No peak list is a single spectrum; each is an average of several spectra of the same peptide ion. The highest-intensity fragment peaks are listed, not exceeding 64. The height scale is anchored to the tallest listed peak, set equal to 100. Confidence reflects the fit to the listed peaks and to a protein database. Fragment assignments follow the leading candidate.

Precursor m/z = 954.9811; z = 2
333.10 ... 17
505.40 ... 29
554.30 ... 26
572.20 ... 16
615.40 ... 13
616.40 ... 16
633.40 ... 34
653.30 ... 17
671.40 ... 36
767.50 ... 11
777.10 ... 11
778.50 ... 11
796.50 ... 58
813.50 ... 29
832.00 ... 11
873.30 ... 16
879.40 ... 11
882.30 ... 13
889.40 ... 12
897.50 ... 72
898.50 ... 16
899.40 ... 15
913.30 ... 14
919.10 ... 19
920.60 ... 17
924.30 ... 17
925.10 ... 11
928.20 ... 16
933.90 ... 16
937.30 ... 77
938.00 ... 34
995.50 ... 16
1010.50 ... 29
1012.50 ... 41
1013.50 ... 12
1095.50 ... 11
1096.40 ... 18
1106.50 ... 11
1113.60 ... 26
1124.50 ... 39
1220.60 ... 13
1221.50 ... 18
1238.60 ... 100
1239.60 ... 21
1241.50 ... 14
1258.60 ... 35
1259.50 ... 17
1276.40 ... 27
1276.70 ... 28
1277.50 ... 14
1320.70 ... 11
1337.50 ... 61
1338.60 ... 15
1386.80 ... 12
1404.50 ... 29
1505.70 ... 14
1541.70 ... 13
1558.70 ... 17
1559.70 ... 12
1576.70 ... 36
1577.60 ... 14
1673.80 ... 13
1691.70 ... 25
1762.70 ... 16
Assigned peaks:
y3 +DAK	333.10
y5 +TA	505.40
y6 +Q	633.40
y7 +Y	796.50
y8 +T	897.50
y9 +L	1010.50
y10 +N	1124.50
y11 +N	1238.60
y12 +V	1337.50
b5	572.20
b6 +V	671.40
b9 +NNL	1012.50
b10 +T	1113.60
b11 +Y	1276.70
b12 +Q	1404.50
b13 +T	1505.70
b14 +A	1576.70
b15 +D	1691.70
b16 +A	1762.70
y6-H2O	615.40
y8-H2O	879.40
y10-H2O	1106.50
y11-H2O	1220.60
y11-NH3	1221.50
y12-NH3	1320.70
b5-H2O	554.30
b6-H2O	653.30
b8-NH3	882.30
b9-NH3	995.50
b10-H2O	1095.50
b10-NH3	1096.40
b11-H2O	1258.60
b12-H2O	1386.80
b14-H2O	1558.70
b15-H2O	1673.80
b7-H2O or y14-H2O++	767.50
y8 M+1	898.50
b9 M+1	1013.50
y11 M+1	1239.60
b11-H2O M+1	1259.50
b11 M+1	1277.50
y12 M+1	1338.60
b14-H2O M+1	1559.70
b14 M+1	1577.60
Top hit: DIETLVNNLTYQTADAK (0.99)
Mods: none; Bond coverage: 12 of 16; From protein: Mannose-6-phosphate isomerase (pmi40, O43014); Taxon: Schizosaccharomyces pombe

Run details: The sample was sourced from Schizosaccharomyces pombe. Fragmentation used: CID. Low-resolution MS/MS; allow 0.5 m/z on fragment masses.